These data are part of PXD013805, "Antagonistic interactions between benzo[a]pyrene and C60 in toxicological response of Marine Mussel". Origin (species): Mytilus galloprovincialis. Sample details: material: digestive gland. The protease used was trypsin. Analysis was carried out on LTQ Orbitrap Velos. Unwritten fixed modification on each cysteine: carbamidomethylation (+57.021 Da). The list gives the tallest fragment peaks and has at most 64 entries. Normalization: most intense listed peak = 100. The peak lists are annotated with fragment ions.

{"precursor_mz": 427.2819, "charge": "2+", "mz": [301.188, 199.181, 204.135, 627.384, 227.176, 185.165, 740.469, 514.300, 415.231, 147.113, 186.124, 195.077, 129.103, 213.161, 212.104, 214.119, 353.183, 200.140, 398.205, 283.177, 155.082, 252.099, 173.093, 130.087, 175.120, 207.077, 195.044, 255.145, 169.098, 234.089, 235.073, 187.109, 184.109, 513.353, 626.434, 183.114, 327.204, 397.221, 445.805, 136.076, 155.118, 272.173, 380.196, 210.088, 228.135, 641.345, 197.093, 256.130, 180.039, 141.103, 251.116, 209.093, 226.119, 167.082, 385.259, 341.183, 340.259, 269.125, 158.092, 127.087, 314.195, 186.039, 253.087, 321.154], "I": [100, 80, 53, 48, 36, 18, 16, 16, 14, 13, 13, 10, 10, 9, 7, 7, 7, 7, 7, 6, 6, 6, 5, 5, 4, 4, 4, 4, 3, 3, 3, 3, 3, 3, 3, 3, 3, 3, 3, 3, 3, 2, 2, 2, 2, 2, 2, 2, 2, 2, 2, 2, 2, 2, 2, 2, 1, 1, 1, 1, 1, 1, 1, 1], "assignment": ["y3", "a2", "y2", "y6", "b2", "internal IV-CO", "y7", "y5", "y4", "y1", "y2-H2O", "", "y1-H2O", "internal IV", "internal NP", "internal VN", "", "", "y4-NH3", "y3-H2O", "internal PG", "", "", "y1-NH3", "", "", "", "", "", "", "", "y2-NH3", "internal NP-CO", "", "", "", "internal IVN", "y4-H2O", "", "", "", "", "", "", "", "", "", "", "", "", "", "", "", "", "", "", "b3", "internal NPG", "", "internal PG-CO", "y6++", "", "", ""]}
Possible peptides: {"ILIVNPGK": 0.99}
Modifications: none; Theoretical neutral mass: 852.5433 Da; Error: +7.0 ppm; Matched intensity: 81%; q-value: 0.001; Protein: Uncharacterized protein (MGAL_10B089157, A0A8B6EGA7); Residues: 357-364; Observed mass: 852.549 Da